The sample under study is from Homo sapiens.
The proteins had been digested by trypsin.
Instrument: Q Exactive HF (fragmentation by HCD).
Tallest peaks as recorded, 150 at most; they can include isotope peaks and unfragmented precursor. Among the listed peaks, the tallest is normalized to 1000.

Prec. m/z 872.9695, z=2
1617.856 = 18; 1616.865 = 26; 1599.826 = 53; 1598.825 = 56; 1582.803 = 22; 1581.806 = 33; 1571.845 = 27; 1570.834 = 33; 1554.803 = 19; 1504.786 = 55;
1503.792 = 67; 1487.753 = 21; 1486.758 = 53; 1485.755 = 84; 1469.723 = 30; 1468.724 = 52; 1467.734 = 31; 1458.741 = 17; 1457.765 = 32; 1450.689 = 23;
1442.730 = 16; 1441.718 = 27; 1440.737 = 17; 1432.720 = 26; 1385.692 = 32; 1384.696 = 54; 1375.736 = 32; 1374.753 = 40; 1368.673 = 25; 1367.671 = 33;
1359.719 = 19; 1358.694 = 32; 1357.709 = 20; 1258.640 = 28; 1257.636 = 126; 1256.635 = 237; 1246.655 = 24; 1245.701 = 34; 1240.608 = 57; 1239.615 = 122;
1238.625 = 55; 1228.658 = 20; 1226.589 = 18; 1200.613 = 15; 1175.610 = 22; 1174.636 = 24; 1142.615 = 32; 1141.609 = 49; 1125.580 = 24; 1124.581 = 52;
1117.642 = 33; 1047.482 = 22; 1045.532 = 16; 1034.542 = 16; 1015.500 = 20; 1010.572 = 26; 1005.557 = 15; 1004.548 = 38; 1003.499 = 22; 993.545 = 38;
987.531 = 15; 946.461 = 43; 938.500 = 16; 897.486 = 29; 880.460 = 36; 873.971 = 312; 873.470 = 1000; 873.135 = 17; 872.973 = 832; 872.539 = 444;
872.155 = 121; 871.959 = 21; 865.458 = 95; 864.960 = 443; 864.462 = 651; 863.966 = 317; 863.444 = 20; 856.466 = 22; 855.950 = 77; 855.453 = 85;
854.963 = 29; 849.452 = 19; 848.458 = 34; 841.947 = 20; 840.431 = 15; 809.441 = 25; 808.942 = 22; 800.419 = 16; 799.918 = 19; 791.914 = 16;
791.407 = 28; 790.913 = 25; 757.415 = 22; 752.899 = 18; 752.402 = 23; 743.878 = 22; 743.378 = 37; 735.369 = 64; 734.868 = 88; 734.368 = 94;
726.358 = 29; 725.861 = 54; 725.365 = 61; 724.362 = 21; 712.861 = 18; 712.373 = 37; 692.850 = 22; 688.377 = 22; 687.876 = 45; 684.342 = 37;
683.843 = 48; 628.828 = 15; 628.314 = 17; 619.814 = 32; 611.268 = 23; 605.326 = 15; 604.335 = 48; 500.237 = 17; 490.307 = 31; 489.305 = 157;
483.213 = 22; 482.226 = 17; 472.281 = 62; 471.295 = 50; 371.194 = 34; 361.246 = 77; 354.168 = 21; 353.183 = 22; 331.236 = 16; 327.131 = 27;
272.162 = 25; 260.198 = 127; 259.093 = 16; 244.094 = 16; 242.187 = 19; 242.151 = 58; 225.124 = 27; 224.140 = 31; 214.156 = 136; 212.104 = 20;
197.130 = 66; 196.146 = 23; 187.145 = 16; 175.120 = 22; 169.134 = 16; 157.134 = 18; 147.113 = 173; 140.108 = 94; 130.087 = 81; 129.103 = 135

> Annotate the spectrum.
y1 +K at 147.113, y2 +L at 260.198, y3 +T at 361.246, y4 +Q at 489.305, y5 +D at 604.335, y7 +IM at 848.458, y9 +LR at 1117.642, y10 +Q at 1245.701, y11 +E at 1374.753, y11^2+ at 687.876, y12 +E at 1503.792, y12^2+ at 752.402, y13 +L at 1616.865, y13^2+ at 808.942, b2 +QL at 242.151, b3 +E at 371.194, b4 +E at 500.237, b7 +QLR at 897.486, b8 +I at 1010.572, b9 +M at 1141.609, b10 +D at 1256.635, b10^2+ at 628.828, b11 +Q at 1384.696, b11^2+ at 692.850, b12 +T at 1485.755, b12^2+ at 743.378, b13 +L at 1598.825, b13^2+ at 799.918, y1-H2O at 129.103, y1-NH3 at 130.087, y2-H2O at 242.187, y4-H2O at 471.295, y4-NH3 at 472.281, y8-NH3 at 987.531, y11-NH3 at 1357.709, b2-H2O at 224.140, b2-NH3 at 225.124, b3-H2O at 353.183, b3-NH3 at 354.168, b4-H2O at 482.226, b4-NH3 at 483.213, b5-NH3 at 611.268, b7-NH3 at 880.460, b8-NH3 at 993.545, b9-NH3 at 1124.581, b10-H2O at 1238.625, b10-NH3 at 1239.615, b10-H2O^2+ at 619.814, b11-NH3 at 1367.671, b11-H2O^2+ at 683.843, b12-H2O at 1467.734, b12-NH3 at 1468.724, b12-H2O^2+ at 734.368, b13-NH3 at 1581.806, b13-H2O^2+ at 790.913, b13-NH3^2+ at 791.407, a2 at 214.156, a13 at 1570.834, precursor-H2O^2+ at 863.966, precursor-NH3^2+ at 864.462, precursor^2+ at 872.973, int. DQ at 244.094, int. EE at 259.093, y4 isotope at 490.307, b11-H2O^2+ isotope at 684.342, y11^2+ isotope at 688.377, b12-H2O^2+ isotope at 734.868, b12-H2O^2+ 2nd isotope at 735.369, b12^2+ isotope at 743.878, y12^2+ isotope at 752.899, b13-NH3^2+ isotope at 791.914, b13^2+ isotope at 800.419, y13^2+ isotope at 809.441, precursor-NH3^2+ isotope at 864.960, precursor-NH3^2+ 2nd isotope at 865.458, precursor^2+ isotope at 873.470, precursor^2+ 2nd isotope at 873.971, b9-NH3 isotope at 1125.580, b9 isotope at 1142.615, b10-NH3 isotope at 1240.608, b10 isotope at 1257.636, b10 2nd isotope at 1258.640, b11-NH3 isotope at 1368.673, b11 isotope at 1385.692, b12-NH3 isotope at 1469.723, b12 isotope at 1486.758, b12 2nd isotope at 1487.753, y12 isotope at 1504.786, a13 isotope at 1571.845, b13-NH3 isotope at 1582.803, b13 isotope at 1599.826, y13 isotope at 1617.856

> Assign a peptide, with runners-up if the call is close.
{"QLEEQLRIMDQTLK": "very high"}